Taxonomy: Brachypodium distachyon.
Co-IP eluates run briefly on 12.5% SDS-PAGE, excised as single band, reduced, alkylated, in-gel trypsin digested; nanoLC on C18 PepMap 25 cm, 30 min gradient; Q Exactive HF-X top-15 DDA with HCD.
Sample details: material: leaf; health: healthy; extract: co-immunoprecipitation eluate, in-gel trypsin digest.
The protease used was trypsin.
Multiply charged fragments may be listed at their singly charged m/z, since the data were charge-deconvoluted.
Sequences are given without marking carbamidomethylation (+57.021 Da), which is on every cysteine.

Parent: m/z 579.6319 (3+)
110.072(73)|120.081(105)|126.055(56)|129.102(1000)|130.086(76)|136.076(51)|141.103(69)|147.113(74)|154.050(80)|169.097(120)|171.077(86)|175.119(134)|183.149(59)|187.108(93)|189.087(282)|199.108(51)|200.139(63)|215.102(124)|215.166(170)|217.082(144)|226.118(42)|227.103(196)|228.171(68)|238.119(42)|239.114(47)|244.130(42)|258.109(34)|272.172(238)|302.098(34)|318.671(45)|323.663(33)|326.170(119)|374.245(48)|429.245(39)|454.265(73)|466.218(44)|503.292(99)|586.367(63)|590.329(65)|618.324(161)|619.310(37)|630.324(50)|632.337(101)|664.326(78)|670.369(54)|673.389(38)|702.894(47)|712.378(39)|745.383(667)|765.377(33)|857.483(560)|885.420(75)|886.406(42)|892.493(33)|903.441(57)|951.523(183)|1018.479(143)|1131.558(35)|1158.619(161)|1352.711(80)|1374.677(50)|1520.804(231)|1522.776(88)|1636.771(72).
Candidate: SEPAS(-h2o)PISEPSSPSKVR [toss-up, 45%]; SEPASPIS(-h2o)EPSSPSKVR [long shot, 30%]; SEPASPISE(-h2o)PSSPSKVR [long shot, 10%]
Protein match: Uncharacterized protein (LOC100827723, I1IQE0)
Location: 84-100
Organism: Brachypodium distachyon
Peak assignments under the best match: {"175.119": "y1", "586.367": "y5", "673.389": "y6", "857.483": "y8", "429.245": "y8^2+", "1352.711": "y13", "712.378": "y14^2+", "1520.804": "y15", "217.082": "b2", "664.326": "b7", "189.087": "a2", "238.119": "internal-PAS(-h2o)"}